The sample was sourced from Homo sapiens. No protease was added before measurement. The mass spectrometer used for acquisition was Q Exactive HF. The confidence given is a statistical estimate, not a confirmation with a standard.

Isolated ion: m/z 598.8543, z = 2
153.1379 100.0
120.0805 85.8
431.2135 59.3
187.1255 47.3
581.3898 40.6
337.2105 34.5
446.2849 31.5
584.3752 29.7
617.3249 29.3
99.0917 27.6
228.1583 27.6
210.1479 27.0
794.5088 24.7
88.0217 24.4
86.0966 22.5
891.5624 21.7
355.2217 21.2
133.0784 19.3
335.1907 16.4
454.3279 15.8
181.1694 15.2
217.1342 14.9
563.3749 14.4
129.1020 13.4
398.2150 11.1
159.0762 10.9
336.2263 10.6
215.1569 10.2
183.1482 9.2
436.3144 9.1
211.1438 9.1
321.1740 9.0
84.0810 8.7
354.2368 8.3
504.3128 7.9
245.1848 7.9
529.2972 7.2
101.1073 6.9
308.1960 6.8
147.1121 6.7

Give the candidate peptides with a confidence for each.
SAFPPLPVLQK (high)

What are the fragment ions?
* 120.0805 = imm F
* 446.2849 = y8(2+)
* 584.3752 = y5
* 794.5088 = y7
* 86.0966 = imm L/I
* 891.5624 = y8
* 129.1020 = y1-H2O
* 159.0762 = b2
* 84.0810 = imm K-NH3
* 504.3128 = int PPLPV
* 101.1073 = imm K
* 308.1960 = int PPL
* 147.1121 = y1

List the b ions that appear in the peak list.
b2.

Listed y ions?
y1, y5, y7 and y8.

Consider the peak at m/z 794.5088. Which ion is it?
m/z 794.5088: y7, the last 7 residues (PLPVLQK), charge 1+.